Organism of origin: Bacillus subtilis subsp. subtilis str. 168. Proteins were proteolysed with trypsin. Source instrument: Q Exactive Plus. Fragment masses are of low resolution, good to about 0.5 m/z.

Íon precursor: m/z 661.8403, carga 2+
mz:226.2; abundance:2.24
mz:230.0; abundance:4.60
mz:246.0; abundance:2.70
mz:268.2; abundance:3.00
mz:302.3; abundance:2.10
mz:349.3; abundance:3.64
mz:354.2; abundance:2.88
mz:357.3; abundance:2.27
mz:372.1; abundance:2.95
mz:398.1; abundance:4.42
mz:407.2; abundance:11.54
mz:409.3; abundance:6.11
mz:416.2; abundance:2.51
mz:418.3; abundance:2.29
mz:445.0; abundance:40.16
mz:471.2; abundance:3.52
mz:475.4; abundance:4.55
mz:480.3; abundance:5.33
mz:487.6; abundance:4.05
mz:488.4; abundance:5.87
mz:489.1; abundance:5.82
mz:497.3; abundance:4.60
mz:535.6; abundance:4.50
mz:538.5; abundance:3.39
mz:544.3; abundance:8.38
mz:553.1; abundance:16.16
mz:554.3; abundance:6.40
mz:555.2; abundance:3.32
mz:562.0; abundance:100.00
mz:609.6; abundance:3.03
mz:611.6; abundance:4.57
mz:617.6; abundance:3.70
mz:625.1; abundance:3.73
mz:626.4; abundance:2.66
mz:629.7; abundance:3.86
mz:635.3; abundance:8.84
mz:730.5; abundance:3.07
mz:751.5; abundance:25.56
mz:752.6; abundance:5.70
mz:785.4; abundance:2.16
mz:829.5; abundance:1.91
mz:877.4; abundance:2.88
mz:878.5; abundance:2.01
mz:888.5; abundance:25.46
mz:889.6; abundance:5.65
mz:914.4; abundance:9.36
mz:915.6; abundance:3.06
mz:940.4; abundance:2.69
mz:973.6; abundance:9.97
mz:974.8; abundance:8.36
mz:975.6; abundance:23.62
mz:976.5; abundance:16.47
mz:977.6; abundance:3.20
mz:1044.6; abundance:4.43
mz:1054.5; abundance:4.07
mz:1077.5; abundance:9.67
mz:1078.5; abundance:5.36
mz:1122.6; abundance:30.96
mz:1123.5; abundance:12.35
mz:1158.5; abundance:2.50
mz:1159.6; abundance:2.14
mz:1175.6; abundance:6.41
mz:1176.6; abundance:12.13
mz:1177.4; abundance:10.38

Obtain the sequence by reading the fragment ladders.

The precursor appears at m/z 661.8403 with charge 2+; its neutral mass is 1321.666 Da.

The y ladder begins at 19.018 (water plus a proton) and is read from the C-terminus:
y? 409.3: +390.3 = a gap, left open
y? 538.5: +129.2 = E
y? 751.5: +213.0 = possibly G + R, or N + V (order not shown)
y? 888.5: +137.0 = H
y? 975.6: +87.1 = S
y? 1122.6: +147.0 = F
Gap between the last y ion and the whole peptide (MH+): 200.1 = possibly A + E, or L/I + S, or T + V (order not shown)

In the b series, reading runs from the N-terminus and begins at a proton (1.007):
b? 785.4: +784.4 = a gap, left open
b? 914.4: +129.0 = E
b? 1077.5: +163.1 = Y
b? 1176.6: +99.1 = V
Subtracting water and the last b ion from MH+: 128.1 = K/Q

Putting the steps together: [gap 200.1]FSH[gap 213.0]EYV(K/Q). This is not a full sequence.

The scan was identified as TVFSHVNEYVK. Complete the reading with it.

The gap of 200.1 is TV, calculated 200.116.
The gap of 213.0 is VN, calculated 213.111.
Total: 1321.667 Da calculated, 1321.666 Da from the precursor.

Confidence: 0.99
Identified fragments: 407.2 (a4), 409.3 (y3), 445.0 (y7(2+)), 488.4 (y8(2+)), 538.5 (y4), 544.3 (a5), 553.1 (y9-18(2+)), 562.0 (y9(2+)), 635.3 (y5-17), 751.5 (y6), 752.6 (y6+i), 785.4 (b7), 888.5 (y7), 889.6 (y7+i), 914.4 (b8), 915.6 (b8+i), 975.6 (y8), 976.5 (y8+i), 1077.5 (b9), 1078.5 (b9+i), 1122.6 (y9), 1123.5 (y9+i), 1158.5 (b10-18), 1176.6 (b10)